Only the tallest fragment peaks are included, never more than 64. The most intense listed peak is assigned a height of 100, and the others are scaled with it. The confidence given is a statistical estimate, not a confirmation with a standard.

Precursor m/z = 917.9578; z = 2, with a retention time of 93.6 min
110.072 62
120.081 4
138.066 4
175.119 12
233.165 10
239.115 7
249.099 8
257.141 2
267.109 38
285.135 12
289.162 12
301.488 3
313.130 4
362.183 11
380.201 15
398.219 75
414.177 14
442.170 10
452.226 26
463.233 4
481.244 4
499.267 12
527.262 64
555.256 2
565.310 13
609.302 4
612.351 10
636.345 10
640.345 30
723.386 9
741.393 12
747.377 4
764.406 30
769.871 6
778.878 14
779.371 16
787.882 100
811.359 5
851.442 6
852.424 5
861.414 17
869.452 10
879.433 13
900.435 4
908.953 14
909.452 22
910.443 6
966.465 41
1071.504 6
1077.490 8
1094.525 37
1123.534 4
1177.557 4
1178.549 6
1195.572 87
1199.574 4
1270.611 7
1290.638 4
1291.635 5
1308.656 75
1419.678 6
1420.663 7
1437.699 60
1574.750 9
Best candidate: IFHELTQSDQALYNR (99%)
PTMs: none | Formula: C81H123N23O26 | Theoretical neutral mass: 1833.9010 Da | Bond coverage: 14 of 14 | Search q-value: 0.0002 | Stretches of unproven order: none
Peak annotations: 175.119: y1, 289.162: y2, 452.226: y3, 565.310: y4, 636.345: y5, 764.406: y6, 879.433: y7, 966.465: y8, 1094.525: y9, 1195.572: y10, 1308.656: y11, 1437.699: y12, 1574.750: y13, 787.882: y13^2, 861.414: y14^2, 398.219: b3, 527.262: b4, 640.345: b5, 741.393: b6, 869.452: b7, 1071.504: b9, 1199.574: b10, 1270.611: b11, 747.377: y6-NH3, 1077.490: y9-NH3, 1177.557: y10-H2O, 1178.549: y10-NH3, 1290.638: y11-H2O, 1291.635: y11-NH3, 1419.678: y12-H2O, 1420.663: y12-NH3, 778.878: y13-H2O^2, 779.371: y13-NH3^2, 723.386: b6-H2O, 851.442: b7-H2O, 852.424: b7-NH3, 233.165: a2, 499.267: a4, 612.351: a5, 908.953: precursor-H2O^2, 909.452: precursor-NH3^2, 239.115: int(HE-CO), 249.099: int(HE-H2O), 257.141: int(FH-CO), 267.109: int(HE), 285.135: int(FH), 414.177: int(FHE), 481.244: int(HELT), 110.072: H immonium, 120.081: F immonium

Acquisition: Sample details: organism: Gallus gallus; fraction: high-pH fraction 7. The sample was digested using trypsin. The peptide ions were fragmented by HCD; the mass spectrometer was Q Exactive.